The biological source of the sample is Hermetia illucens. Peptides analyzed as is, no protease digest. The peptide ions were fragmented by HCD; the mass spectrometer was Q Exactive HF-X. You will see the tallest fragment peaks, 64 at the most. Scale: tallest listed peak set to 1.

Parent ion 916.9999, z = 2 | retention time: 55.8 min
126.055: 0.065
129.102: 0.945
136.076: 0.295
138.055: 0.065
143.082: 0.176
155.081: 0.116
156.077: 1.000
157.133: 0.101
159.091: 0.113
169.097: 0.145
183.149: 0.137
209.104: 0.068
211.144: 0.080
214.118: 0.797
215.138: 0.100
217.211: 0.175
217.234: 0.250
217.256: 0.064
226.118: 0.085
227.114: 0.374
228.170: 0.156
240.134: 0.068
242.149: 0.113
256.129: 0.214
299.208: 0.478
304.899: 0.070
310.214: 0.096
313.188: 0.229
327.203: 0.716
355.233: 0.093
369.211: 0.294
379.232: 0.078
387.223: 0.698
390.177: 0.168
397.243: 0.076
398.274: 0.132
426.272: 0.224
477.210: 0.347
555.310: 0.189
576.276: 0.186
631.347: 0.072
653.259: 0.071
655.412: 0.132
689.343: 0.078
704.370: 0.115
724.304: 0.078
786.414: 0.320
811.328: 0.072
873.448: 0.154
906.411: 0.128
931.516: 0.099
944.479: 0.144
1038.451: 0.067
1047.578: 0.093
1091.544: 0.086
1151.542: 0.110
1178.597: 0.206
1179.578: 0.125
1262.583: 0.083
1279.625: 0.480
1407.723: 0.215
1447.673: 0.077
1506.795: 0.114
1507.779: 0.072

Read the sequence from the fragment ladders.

Charge 2+ and m/z 916.9999 put the neutral mass of the precursor at 1831.985 Da.

y series read C-terminus first; origin at water plus a proton (19.018):
y1 156.077: +137.059 = H
y2 227.114: +71.037 = A
y3 390.177: +163.063 = Y
y4 477.210: +87.033 = S
y5 576.276: +99.066 = V
y7 786.414: +210.138 = a mass that would fit L/I + P
y8 873.448: +87.034 = S
y9 944.479: +71.031 = A
y10 1091.544: +147.065 = F
y12 1279.625: +188.081 = a mass that would fit G + M, or S + T
y13 1407.723: +128.098 = K
y14 1506.795: +99.072 = V
Mass difference, last y ion to MH+: 326.20 = an unassigned stretch

Beginning at a proton (1.007), read the b ions from the N-terminus:
b2 143.082: +142.075 = perhaps A + A
b3 214.118: +71.036 = A
b4 327.203: +113.085 = L/I
b5 426.272: +99.069 = V
b7 655.412: +229.140 = a mass that would fit K + T
b? 1047.578: +392.166 = an unassigned stretch

The complement of y 1279.625 lies 101.04 from b 655.412: T
The complement of y 1091.544 lies 87.04 from b 655.412: S

From these steps alone: <142.075>ALVKTSFAS<210.138>VSYAH. I and L are not distinguished.

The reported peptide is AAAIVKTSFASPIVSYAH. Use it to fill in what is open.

AA weighs 142.074, for the gap of 142.075.
PI weighs 210.137, for the gap of 210.138.
Whole peptide: calculated 1831.983 Da, measured 1831.985.

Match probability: 99%
Ion assignments: {"immonium Y": 136.08, "b2": 143.08, "y1": 156.08, "internal PI-CO": 183.15, "y2-H2O": 209.10, "internal PI": 211.14, "b3": 214.12, "y2": 227.11, "internal VK": 228.17, "internal ASP": 256.13, "a4": 299.21, "internal PIV": 310.21, "b4": 327.20, "internal AAIV": 355.23, "internal ASPI": 369.21, "y3": 390.18, "internal SPIV": 397.24, "a5": 398.27, "b5": 426.27, "y4": 477.21, "y5": 576.28, "internal PIVSYA": 631.35, "b7": 655.41, "y13 2+": 704.37, "y7": 786.41, "y8": 873.45, "y9": 944.48, "b11": 1047.58, "y10": 1091.54, "y11": 1178.60, "y12": 1279.63, "y13": 1407.72, "y14": 1506.80}